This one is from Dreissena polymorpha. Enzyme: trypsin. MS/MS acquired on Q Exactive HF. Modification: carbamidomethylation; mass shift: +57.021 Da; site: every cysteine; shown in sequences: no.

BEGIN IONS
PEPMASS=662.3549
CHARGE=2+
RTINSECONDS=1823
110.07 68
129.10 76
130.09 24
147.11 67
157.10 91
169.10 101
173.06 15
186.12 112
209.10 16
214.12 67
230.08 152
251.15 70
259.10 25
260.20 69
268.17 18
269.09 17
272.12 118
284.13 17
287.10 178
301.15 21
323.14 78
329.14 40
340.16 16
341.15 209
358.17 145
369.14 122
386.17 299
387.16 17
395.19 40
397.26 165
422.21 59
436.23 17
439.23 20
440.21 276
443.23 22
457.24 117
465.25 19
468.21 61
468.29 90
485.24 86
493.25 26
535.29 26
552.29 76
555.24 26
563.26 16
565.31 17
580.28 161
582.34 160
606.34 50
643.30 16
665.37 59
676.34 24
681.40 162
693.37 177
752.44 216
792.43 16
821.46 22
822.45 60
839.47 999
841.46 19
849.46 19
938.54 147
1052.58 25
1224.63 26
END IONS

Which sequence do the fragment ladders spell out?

The precursor sits at m/z 662.3549 with charge 2+, so the neutral mass is 1322.695 Da.

y ladder, read from the C-terminal end, beginning with water plus a proton (19.018):
y1 147.11: +128.09 = K
y2 260.20: +113.09 = L/I
y3 397.26: +137.06 = H
y4 468.29: +71.03 = A
y5 582.34: +114.05 = N
y6 681.40: +99.06 = V
y7 752.44: +71.04 = A
y8 839.47: +87.03 = S
y9 938.54: +99.07 = V
y10 1052.58: +114.04 = N
y12 1224.63: +172.05 = a gap that fits D + G (order open)
Gap from the last y ion to MH+: 99.07 = V

b ions in order from the N-terminus, measured from a proton (1.007):
b? 157.10: +156.09 = a gap that fits R, or G + V (order open)
b? 272.12: +115.02 = D
b? 386.17: +114.05 = N
b? 485.24: +99.07 = V
b? 643.30: +158.06 = a gap that fits A + S, or G + T (order open)

Between the cleavages of b 157.10 and y 1224.63, by the precursor mass: 57.02 = G

The peptide in the match is VGDNVSAVNAHLK, at 1322.694 Da by calculation. The steps do not tell L from I, so the letters chosen there are not shown by the ladders.

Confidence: near certain, 99%
Interpreted peaks: 147.11 = y1, 260.20 = y2, 397.26 = y3, 468.29 = y4, 582.34 = y5, 681.40 = y6, 752.44 = y7, 839.47 = y8, 938.54 = y9, 1052.58 = y10, 1224.63 = y12, 157.10 = b2, 272.12 = b3, 386.17 = b4, 485.24 = b5, 643.30 = b7, 130.09 = y1-NH3, 565.31 = y5-NH3, 821.46 = y8-H2O, 822.45 = y8-NH3, 369.14 = b4-NH3, 468.21 = b5-NH3, 555.24 = b6-NH3, 129.10 = a2, 358.17 = a4, 457.24 = a5, 173.06 = GD internal, 186.12 = NV-CO internal, 209.10 = AH internal, 214.12 = NV internal, 230.08 = DN internal, 251.15 = HL internal, 287.10 = GDN internal, 301.15 = NVS internal, 329.14 = DNV internal, 436.23 = NAHL internal, 110.07 = H immonium